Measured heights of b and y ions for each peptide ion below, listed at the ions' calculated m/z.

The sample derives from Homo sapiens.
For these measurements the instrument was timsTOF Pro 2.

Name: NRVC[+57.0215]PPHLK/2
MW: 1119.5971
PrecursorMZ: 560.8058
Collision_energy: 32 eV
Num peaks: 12
260.197 42 y2
271.151 6 b2
370.220 42 b3
397.256 14 y3
494.309 17 y4
530.250 100 b4
591.361 32 y5
627.303 33 b5
724.356 17 b6
751.392 23 y6
850.460 31 y7
861.415 27 b7

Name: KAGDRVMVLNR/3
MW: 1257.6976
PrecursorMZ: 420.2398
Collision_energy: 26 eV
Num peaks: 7
444.266 44 y7 2+
501.314 59 y4
501.779 31 y8 2+
530.290 54 y9 2+
565.809 100 y10 2+
632.355 51 y5
731.423 27 y6

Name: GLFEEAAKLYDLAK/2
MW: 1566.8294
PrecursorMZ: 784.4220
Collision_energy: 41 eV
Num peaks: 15
318.181 27 b3
446.261 100 y4
447.224 22 b4
576.266 48 b5
609.324 31 y5
647.304 46 b6
718.341 64 b7
722.408 51 y6
850.503 26 y7
921.540 28 y8
959.520 25 b9
992.578 24 y9
1121.620 12 y10
1237.610 11 b11
1250.663 10 y11

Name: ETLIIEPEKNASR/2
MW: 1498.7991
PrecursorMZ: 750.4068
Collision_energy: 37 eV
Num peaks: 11
333.188 25 y3
344.182 86 b3
447.231 12 y4
457.266 57 b4
575.326 39 y5
699.392 60 b6
801.421 100 y7
930.464 55 y8
1043.548 63 y9
1156.632 27 y10
1269.716 29 y11

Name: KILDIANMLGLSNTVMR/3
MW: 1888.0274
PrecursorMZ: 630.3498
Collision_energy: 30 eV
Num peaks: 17
306.159 62 y2
355.270 30 b3
384.734 46 b7 2+
506.276 84 y4
535.307 62 b10 2+
583.381 77 b5
620.318 66 y5
654.419 39 b6
707.350 64 y6
768.461 84 b7
820.435 30 y7
877.456 100 y8
899.502 65 b8
990.540 73 y9
1012.586 14 b9
1069.607 53 b10
1182.692 62 b11

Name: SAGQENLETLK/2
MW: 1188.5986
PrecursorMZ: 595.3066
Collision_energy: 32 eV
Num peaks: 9
361.245 15 y3
473.199 14 b5
490.287 35 y4
587.242 8 b6
603.371 100 y5
717.414 22 y6
846.457 36 y7
974.515 7 y8
1031.537 52 y9

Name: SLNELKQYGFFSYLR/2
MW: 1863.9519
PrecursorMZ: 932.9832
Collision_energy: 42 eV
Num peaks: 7
315.166 58 b3
444.209 15 b4
451.266 38 y3
557.293 60 b5
813.446 17 b7
1052.520 100 y8
1180.600 17 b10

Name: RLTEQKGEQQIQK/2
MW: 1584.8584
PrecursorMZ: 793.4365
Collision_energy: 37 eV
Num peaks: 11
270.192 100 b2
388.255 45 y3
628.341 58 b5
644.373 18 y5
756.436 31 b6
773.415 87 y6
830.437 18 y7
942.500 42 b8
958.532 67 y8
1070.559 40 b9
1198.617 20 b10

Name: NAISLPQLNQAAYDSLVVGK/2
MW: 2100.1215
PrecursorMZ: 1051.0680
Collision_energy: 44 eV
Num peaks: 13
299.171 74 b3
303.203 71 y3
386.203 68 b4
402.271 46 y4
499.287 36 b5
602.387 48 y6
951.515 64 y9
951.526 35 b9
1022.552 100 y10
1150.610 36 y11
1264.653 33 y12
1602.849 55 y15
1699.865 33 b16

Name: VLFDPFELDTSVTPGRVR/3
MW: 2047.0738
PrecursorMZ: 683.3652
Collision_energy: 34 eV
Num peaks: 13
475.255 20 b4
486.783 29 y9 2+
544.296 37 y10 2+
600.838 34 y11 2+
665.360 9 y12 2+
685.410 47 y6
719.376 37 b6
738.894 20 y13 2+
787.420 100 y14 2+
844.934 42 y15 2+
871.511 25 y8
918.468 23 y16 2+
975.010 36 y17 2+

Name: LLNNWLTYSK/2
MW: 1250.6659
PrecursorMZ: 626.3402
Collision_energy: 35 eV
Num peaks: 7
397.208 100 y3
455.261 52 b4
498.256 74 y4
641.341 61 b5
797.419 70 y6
1025.505 59 y8
1138.589 22 y9

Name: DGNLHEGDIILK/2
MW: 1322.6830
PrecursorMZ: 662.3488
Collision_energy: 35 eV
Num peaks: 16
260.197 20 y2
287.099 33 b3
373.281 5 y3
400.183 18 b4
486.365 22 y4
537.242 35 b5
658.413 22 y6
666.284 33 b6
723.306 36 b7
787.456 29 y7
838.333 38 b8
924.515 59 y8
951.417 100 b9
1037.599 19 y9
1064.501 55 b10
1177.585 37 b11

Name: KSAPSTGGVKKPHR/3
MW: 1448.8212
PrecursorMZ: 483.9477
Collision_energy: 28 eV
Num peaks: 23
312.178 22 y2
384.224 44 b4
409.231 72 y3
411.259 28 y7 2+
439.770 62 y8 2+
471.256 8 b5
490.293 25 y9 2+
521.306 9 b11 2+
533.809 68 y10 2+
537.326 51 y4
582.336 100 y11 2+
617.854 39 y12 2+
661.370 10 y13 2+
665.421 9 y5
686.347 58 b8
764.489 17 y6
785.415 18 b9
821.510 18 y7
878.532 34 y8
913.510 8 b10
979.580 50 y9
1066.612 47 y10
1163.664 8 y11